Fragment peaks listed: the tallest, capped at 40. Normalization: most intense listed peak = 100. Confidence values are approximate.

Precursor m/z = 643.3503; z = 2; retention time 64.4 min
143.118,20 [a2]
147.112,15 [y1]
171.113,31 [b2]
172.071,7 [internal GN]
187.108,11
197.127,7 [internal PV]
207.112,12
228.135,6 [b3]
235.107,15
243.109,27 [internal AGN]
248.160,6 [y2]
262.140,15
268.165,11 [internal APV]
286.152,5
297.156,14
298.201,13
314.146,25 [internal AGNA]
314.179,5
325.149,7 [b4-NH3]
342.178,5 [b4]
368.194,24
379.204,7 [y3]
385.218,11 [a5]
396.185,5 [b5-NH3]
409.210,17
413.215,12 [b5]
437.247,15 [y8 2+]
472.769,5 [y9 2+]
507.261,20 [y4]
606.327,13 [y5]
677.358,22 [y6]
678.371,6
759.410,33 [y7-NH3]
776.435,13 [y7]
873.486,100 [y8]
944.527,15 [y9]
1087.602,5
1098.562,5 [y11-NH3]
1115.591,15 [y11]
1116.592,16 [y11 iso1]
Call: VAGNAPVAVQMTK (confident, 99%)
Modified residues: none | Chemical formula: C55H96N16O17S | Monoisotopic mass: 1284.6860 Da | Precursor error: +0.0 ppm | Bonds covered: 11 of 12 | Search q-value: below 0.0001 | Species: Bdellovibrio bacteriovorus | Measured neutral mass: 1284.686 Da

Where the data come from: Recorded for this sample: organism: Bdellovibrio bacteriovorus; material: cells; extract: whole cell extract; method: Q Exactive, HCD, 120 min gradient. Enzymatic digestion was performed using trypsin. Fragmentation type: HCD.